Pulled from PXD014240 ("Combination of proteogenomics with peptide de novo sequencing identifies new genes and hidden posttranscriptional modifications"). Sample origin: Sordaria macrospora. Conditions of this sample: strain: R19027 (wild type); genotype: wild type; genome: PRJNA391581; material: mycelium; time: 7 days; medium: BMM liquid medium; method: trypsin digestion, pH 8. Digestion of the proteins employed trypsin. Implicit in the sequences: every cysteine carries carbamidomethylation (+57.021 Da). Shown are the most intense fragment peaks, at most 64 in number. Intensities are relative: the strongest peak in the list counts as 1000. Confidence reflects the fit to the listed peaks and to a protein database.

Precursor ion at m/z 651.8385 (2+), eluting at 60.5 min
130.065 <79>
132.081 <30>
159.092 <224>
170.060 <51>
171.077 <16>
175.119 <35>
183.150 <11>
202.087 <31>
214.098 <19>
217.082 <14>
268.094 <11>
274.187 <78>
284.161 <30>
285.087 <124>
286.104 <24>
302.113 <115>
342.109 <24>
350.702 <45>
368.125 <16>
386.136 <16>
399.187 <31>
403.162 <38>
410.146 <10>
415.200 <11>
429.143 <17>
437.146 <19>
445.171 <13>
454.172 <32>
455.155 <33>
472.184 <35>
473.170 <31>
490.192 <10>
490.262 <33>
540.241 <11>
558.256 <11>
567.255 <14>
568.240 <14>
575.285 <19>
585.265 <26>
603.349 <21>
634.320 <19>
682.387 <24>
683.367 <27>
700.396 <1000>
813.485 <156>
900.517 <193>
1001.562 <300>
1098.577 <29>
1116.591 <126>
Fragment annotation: y1 +R 175.119, y2 +V 274.187, y4 +SE 490.262, y5 +L 603.349, y6 +P 700.396, y6++ 350.702, y7 +L 813.485, y8 +S 900.517, y9 +T 1001.562, y10 +D 1116.591, b2 +WD 302.113, b3 +T 403.162, b4 +S 490.192, y6-H2O 682.387, y6-NH3 683.367, y10-H2O 1098.577, b4-H2O 472.184, b5-H2O 585.265, internal-DT 217.082, immonium W 159.092
Assignment: WDTSLPLSEVR
Match probability: 0.99
Could also be: none close
Calculated monoisotopic mass: 1301.6616 Da | Error: +0.7 ppm | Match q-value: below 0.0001 | Taxon: Sordaria macrospora